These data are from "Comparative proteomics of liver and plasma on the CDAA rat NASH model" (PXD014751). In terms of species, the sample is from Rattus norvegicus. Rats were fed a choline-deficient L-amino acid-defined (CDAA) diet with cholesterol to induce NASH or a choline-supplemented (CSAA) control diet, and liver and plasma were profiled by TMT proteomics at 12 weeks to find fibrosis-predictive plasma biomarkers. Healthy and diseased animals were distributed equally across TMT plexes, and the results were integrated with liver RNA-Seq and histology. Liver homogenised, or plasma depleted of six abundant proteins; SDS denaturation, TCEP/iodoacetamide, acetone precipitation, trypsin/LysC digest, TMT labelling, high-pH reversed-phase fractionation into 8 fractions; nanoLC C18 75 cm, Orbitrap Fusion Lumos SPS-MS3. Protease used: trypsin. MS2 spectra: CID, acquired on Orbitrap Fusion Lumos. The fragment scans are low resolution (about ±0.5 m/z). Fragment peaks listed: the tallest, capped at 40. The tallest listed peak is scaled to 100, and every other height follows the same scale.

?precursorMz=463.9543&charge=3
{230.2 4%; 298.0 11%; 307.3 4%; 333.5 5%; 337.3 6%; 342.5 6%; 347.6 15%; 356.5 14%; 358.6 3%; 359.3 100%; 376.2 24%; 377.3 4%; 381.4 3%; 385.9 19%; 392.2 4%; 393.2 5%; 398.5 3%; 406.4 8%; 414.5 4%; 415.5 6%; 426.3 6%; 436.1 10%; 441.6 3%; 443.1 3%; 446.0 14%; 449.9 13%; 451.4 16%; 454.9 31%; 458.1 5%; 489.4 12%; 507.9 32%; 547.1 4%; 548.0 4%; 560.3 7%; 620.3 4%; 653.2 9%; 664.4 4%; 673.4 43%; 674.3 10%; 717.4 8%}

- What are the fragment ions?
  376.2 [y1 +K(tmt)], 489.4 [y2 +L], 620.3 [y3 +M], 717.4 [y4 +P], 359.3 [y4^2], 560.3 [b4], 673.4 [b5 +L], 337.3 [b5^2], 385.9 [b6^2 +P], 507.9 [b8^2 +ML], 451.4 [b7^2 or y6^2], 377.3 [y1 M+1], 674.3 [b5 M+1]

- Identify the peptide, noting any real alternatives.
  1. (tmt)-STAALPMLK(tmt)	99%